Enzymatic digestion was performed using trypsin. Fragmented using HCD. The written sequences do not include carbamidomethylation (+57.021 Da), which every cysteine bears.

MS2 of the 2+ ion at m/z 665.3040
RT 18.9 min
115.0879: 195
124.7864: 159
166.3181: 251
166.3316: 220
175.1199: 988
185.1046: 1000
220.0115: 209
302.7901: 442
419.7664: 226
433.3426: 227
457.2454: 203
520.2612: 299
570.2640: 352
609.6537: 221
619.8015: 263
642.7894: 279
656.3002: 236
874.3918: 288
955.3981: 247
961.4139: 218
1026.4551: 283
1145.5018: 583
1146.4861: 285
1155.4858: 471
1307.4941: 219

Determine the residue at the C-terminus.
R, that is, arginine.

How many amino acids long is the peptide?
A total of 12 residues.

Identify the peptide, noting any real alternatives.
[Formyl]-RPSSGGPCQAER
Assignment confidence: fairly confident
Other contenders: -

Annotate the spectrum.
{"185.1046": "b1", "175.1199": "y1", "1145.5018": "y11", "1155.4858": "b11", "570.2640": "b6", "874.3918": "y8", "1026.4551": "b10", "955.3981": "b9", "656.3002": "p-H2O(2+)", "961.4139": "y9"}